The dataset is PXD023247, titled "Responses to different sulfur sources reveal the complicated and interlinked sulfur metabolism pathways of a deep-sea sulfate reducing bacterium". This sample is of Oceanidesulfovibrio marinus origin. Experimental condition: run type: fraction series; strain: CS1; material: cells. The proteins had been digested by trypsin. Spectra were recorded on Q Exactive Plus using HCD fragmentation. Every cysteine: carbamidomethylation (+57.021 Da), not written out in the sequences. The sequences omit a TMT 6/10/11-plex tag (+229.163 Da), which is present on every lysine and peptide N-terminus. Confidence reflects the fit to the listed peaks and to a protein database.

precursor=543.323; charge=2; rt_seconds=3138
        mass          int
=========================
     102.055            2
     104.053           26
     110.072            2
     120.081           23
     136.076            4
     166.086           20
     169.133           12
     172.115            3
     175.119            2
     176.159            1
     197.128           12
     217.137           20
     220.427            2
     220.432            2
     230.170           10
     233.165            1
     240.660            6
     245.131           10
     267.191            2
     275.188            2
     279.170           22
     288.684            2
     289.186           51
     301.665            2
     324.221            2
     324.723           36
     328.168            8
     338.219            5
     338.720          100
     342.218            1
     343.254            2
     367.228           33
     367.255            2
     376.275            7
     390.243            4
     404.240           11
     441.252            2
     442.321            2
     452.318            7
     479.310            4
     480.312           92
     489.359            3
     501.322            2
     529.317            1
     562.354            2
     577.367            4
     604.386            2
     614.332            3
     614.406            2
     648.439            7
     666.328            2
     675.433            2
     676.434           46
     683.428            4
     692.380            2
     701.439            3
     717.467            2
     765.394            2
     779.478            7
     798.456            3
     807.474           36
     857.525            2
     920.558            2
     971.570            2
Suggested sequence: HIPVMLF 98%
Formula: C50[13C]4H85N10[15N]O10S | Theoretical neutral mass: 1084.6306 Da | Matched intensity: 73% | Bond coverage: 6 of 6 | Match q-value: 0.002 | Peptide ends: one end was not made by the enzyme
Annotated peaks: 338.720 b4^2; 480.312 b2; 676.434 b4; 807.474 b5; 367.228 b1; 104.053 immonium M; 120.081 immonium F; 279.170 y2; 166.086 y1; 217.137 internal ML-CO; 169.133 internal PV-CO; 197.128 internal PV; 404.240 b5^2; 245.131 internal ML; 230.170 intact tag; 328.168 internal PVM; 779.478 a5; 648.439 a4; 452.318 a2; 577.367 b3; 920.558 b6; 110.072 immonium H; 441.252 internal IPVM